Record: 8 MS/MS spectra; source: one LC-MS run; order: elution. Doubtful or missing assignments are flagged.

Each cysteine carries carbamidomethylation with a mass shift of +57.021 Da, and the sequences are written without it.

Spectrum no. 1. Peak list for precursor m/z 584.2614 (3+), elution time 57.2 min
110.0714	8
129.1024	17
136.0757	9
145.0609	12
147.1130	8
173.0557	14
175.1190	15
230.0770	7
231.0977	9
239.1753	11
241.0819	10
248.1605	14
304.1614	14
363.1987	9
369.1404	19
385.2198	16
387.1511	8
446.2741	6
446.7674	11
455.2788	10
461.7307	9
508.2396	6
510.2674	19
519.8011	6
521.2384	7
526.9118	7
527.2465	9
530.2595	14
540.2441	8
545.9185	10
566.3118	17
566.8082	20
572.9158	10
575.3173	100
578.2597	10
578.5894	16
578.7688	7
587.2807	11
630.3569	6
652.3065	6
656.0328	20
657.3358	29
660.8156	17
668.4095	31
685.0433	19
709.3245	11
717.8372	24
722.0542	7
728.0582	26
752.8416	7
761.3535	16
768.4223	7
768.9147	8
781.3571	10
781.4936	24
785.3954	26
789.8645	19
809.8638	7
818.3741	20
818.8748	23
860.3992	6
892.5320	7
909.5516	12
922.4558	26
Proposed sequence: N[+0.9840]GGSNFNHHQFFSTR
Reliability: 98%
Mass error: +0.9 ppm
Intensity explained: 45%
Measured neutral mass: 1749.762 Da
Fragment annotation:
110.07 → imm. H
145.06 → a2
173.06 → b2
175.12 → y1
230.08 → b3
363.20 → y3
461.73 → y7++
510.27 → y4
526.91 → y13+++
527.25 → y13+++ iso1
530.26 → y8++
545.92 → y14+++
578.26 → precursor-H2O+++
578.59 → precursor-NH3+++
578.77 → y9-NH3++
587.28 → y9++
652.31 → y10-NH3++
657.34 → y5
660.82 → y10++
709.32 → y11-NH3++
717.84 → y11++
752.84 → y12-NH3++
761.35 → y12++
781.36 → y13-NH3++
785.40 → y6
789.86 → y13++
809.86 → y14-NH3++
818.37 → y14++
818.87 → y14++ iso1
922.46 → y7

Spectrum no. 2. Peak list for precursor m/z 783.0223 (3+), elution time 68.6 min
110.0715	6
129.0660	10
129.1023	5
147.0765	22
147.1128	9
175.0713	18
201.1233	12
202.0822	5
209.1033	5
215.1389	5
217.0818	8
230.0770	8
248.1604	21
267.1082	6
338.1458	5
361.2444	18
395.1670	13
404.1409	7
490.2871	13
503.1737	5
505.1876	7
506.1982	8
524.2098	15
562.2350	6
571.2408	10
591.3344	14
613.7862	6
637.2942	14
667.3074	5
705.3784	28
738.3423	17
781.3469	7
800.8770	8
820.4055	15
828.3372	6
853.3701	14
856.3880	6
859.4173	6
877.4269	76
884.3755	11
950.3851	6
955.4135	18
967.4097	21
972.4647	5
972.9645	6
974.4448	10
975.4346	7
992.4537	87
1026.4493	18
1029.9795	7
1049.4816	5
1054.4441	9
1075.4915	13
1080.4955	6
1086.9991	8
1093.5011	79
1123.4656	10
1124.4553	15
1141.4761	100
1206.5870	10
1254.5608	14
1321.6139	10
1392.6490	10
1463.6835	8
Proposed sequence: SSNDTIEHAADITDGN[+0.9840]NTELTK
Reliability: 95%
Mass error: -0.4 ppm
Intensity explained: 83%
Measured neutral mass: 2346.045 Da
Fragment annotation:
110.07 → imm. H
129.10 → y1-H2O
147.08 → a2
147.11 → y1
175.07 → b2
202.08 → internal-SN
209.10 → internal-HA
215.14 → internal-TI
217.08 → internal-DT
230.08 → internal-ND
248.16 → y2
267.11 → internal-EH
338.15 → internal-EHA
361.24 → y3
395.17 → internal-HAAD
404.14 → b4
490.29 → y4
505.19 → b5
562.24 → b11-H2O++
571.24 → b11++
591.33 → y5
705.38 → y6
800.88 → y15++
820.41 → y7
856.39 → y16-H2O++
859.42 → y8-H2O
877.43 → y8
884.38 → b8
955.41 → b9
972.46 → y18++
972.96 → y18++ iso1
974.44 → y9-H2O
975.43 → y9-NH3
992.45 → y9
1026.45 → b10
1029.98 → y19++
1075.49 → y10-H2O
1087.00 → y20++
1093.50 → y10
1123.47 → b11-H2O
1124.46 → b11-NH3
1141.48 → b11
1206.59 → y11
1254.56 → b12
1321.61 → y12
1392.65 → y13
1463.68 → y14

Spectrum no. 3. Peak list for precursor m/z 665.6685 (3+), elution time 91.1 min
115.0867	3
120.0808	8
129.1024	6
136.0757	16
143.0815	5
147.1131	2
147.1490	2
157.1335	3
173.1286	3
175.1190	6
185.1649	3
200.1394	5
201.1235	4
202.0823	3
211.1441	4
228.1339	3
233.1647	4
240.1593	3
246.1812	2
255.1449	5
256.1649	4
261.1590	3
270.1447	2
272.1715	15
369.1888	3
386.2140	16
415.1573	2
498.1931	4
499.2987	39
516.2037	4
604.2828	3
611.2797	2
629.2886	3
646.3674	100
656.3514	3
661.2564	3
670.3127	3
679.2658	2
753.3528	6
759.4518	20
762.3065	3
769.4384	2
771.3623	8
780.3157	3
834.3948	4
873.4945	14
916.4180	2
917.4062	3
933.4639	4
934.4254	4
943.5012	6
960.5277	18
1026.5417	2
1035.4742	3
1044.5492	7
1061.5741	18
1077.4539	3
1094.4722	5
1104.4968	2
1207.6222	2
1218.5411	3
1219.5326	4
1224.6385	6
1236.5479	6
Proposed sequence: AAIN[+0.9840]GQNTYTSNIFLNPR
Reliability: 75%
Competing matches: AAINGQN[+0.9840]TYTSNIFLNPR - 10%; AAINGQ[+0.9840]NTYTSNIFLNPR - 10%
Measured neutral mass: 1993.984 Da
Fragment annotation for the first candidate:
115.09 → a2
120.08 → imm. F
136.08 → imm. Y
143.08 → b2
175.12 → y1
200.14 → internal-NI-CO
202.08 → internal-SN
228.13 → internal-NI
233.16 → internal-IF-CO
255.14 → y2-NH3
256.16 → b3
261.16 → internal-IF
272.17 → y2
369.19 → y3-NH3
386.21 → y3
415.16 → internal-N[+0.9840]GQN
499.30 → y4
646.37 → y5
670.31 → b7
753.35 → b8-H2O
759.45 → y6
771.36 → b8
873.49 → y7
916.42 → b9-H2O
917.41 → b9-NH3
934.43 → b9
943.50 → y8-NH3
960.53 → y8
1035.47 → b10
1044.55 → y9-NH3
1061.57 → y9
1104.50 → b11-H2O
1218.54 → b12-H2O
1219.53 → b12-NH3
1224.64 → y10
1236.55 → b12

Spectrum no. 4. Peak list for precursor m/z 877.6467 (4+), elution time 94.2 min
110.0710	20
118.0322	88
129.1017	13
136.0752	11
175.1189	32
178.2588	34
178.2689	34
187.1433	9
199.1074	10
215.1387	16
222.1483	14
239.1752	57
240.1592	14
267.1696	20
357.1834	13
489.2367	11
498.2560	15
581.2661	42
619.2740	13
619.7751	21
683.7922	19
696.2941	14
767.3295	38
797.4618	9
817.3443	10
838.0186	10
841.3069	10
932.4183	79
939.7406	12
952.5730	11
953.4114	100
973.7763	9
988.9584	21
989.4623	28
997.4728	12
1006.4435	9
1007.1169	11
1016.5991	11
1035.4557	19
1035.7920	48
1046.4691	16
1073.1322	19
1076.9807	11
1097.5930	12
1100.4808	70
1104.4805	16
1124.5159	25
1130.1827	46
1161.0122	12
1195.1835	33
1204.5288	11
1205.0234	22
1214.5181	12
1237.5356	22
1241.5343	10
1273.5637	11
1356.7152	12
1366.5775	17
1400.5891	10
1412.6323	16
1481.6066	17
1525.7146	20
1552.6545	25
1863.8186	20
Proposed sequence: FEKSTVSANHSNNDIPTIADEHFWADNYER
Reliability: 90%
Mass error: -5.3 ppm
Intensity explained: 43%
Measured neutral mass: 3506.558 Da
Cleavage: one end was not made by the enzyme
Fragment annotation:
110.07 → imm. H
136.08 → imm. Y
175.12 → y1
498.26 → internal-PTIAD
581.27 → y4
619.27 → y9++
683.79 → y10++
696.29 → y5
767.33 → y6
932.42 → y15++
953.41 → y7
988.96 → y16++
989.46 → y16++ iso1
1046.47 → y17++
1100.48 → y8
1237.54 → y9
1366.58 → y10
1481.61 → y11
1552.65 → y12
1863.82 → y15

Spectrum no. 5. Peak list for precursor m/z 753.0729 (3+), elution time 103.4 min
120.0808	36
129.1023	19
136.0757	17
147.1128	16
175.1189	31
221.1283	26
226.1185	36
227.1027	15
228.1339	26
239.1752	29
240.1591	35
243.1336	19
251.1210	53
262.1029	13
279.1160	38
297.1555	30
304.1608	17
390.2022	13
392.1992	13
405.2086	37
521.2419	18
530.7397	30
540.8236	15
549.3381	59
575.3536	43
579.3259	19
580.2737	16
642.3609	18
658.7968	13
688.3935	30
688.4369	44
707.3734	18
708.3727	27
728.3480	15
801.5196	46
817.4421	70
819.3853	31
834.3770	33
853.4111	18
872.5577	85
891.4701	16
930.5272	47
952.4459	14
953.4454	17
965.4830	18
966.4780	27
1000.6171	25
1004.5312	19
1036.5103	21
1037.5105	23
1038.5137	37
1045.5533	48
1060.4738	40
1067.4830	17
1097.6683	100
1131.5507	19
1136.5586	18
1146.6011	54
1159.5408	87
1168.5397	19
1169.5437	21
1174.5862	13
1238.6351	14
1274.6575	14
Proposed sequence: KFHEEYPEVPQAILSSLLR at M+1
Reliability: 99%
Intensity explained: 41%
Measured neutral mass: 2256.197 Da (M+1 peak)
Fragment annotation:
120.08 → imm. F
136.08 → imm. Y
175.12 → y1
297.16 → internal-PQA
530.74 → b8++
540.82 → y10-NH3++
549.34 → y10++
575.35 → y5
580.27 → b9++
688.44 → y6
728.35 → b12++
801.52 → y7
834.38 → b6
872.56 → y8
1000.62 → y9
1060.47 → b8
1097.67 → y10
1131.55 → a9
1159.54 → b9

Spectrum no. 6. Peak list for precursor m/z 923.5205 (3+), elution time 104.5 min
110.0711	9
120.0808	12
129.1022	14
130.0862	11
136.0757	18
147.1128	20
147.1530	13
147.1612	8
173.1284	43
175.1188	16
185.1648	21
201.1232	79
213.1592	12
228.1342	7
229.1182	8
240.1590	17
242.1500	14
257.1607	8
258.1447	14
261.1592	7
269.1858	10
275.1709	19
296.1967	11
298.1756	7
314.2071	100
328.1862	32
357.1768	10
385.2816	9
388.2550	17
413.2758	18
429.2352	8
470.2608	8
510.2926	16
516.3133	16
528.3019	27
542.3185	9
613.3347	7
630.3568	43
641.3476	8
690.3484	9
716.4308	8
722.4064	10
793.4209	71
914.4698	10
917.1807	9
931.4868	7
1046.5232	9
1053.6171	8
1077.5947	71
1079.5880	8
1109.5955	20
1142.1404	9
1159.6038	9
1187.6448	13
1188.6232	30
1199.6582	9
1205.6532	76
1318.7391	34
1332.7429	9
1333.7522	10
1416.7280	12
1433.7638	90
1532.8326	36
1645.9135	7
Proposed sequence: FILLDRLRQFNLQPISTPENVPR at M+2
Reliability: 40%
Competing matches: none of these - 60%
Measured neutral mass: 2767.540 Da (M+2 peak)
Fragment annotation:
120.08 → imm. F
175.12 → y1
261.16 → b2
917.18 → precursor-NH3+++
1109.60 → y10
1188.62 → y20-NH3++
1332.74 → y12-H2O
1333.75 → y12-H2O iso1

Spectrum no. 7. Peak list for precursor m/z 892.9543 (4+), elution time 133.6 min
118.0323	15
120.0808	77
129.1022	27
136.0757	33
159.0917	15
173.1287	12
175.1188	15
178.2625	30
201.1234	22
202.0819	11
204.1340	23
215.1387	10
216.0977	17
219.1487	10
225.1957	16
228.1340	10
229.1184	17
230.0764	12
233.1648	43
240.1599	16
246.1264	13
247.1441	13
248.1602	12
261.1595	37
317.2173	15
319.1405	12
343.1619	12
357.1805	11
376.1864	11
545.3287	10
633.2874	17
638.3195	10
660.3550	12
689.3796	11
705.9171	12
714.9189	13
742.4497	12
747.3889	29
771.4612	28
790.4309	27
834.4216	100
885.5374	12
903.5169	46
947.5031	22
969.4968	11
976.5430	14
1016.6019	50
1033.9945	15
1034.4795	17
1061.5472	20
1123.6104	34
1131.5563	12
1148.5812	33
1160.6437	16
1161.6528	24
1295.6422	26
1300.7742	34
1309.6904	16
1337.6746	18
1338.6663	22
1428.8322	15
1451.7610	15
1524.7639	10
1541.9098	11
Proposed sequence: LFFTELASKDNAIYNGFIDIFSNLSSDDLLGK at M+1
Reliability: 85%
Competing matches: none of these - 15%
Intensity explained: 44%
Measured neutral mass: 3567.788 Da (M+1 peak)
Fragment annotation:
120.08 → imm. F
129.10 → y1-H2O
136.08 → imm. Y
204.13 → y2
233.16 → a2
261.16 → b2
317.22 → y3
319.14 → internal-NGF
376.19 → internal-FID
545.33 → y5
638.32 → b5
660.36 → y6
747.39 → y7
834.42 → y8
947.50 → y9
1061.55 → y10
1131.56 → y11-NH3
1148.58 → y11
1295.64 → y12
1337.67 → b12
1338.67 → b12 iso1

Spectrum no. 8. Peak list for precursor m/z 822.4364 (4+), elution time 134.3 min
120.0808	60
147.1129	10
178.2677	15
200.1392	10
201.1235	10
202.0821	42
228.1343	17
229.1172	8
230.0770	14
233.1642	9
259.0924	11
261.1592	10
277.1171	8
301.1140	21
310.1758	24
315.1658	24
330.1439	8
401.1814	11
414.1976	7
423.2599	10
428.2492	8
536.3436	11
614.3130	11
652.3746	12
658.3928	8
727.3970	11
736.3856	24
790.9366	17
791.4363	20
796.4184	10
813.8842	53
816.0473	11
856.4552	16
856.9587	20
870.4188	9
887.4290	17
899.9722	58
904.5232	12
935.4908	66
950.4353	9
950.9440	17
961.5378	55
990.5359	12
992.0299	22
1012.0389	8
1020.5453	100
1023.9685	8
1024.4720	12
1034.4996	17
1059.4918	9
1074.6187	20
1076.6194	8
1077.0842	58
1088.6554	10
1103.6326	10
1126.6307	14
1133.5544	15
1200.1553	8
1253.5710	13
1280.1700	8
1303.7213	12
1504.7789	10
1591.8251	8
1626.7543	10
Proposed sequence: SNILDAICFVLGIASMSTVRASSLQDLIYK at M+1
Reliability: 99%
Intensity explained: 62%
Measured neutral mass: 3285.716 Da (M+1 peak)
Fragment annotation:
120.08 → imm. F
147.11 → y1
200.14 → internal-NI-CO
201.12 → internal-TV
202.08 → b2
228.13 → internal-NI
229.12 → internal-LD
310.18 → y2
315.17 → b3
423.26 → y3
428.25 → b4
536.34 → y4
614.31 → b6
727.40 → b7
790.94 → y14++
791.44 → y14++ iso1
856.46 → y15++
856.96 → y15++ iso1
887.43 → b8
899.97 → y16++
935.49 → y17++
961.54 → y8-H2O
992.03 → y18++
1012.04 → y19-NH3++
1020.55 → y19++
1034.50 → b9
1077.08 → y20++
1200.16 → y22++
1280.17 → y23++

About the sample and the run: The sample under study is from Saccharomyces cerevisiae. Sample details: material: recombinant full-length Sgo1 with condensin holo-complex; treatment: BS3 crosslinking; extract: gel band, GluC then trypsin digest. Peptides were produced with trypsin as the protease. Spectrometer: Orbitrap Fusion Lumos.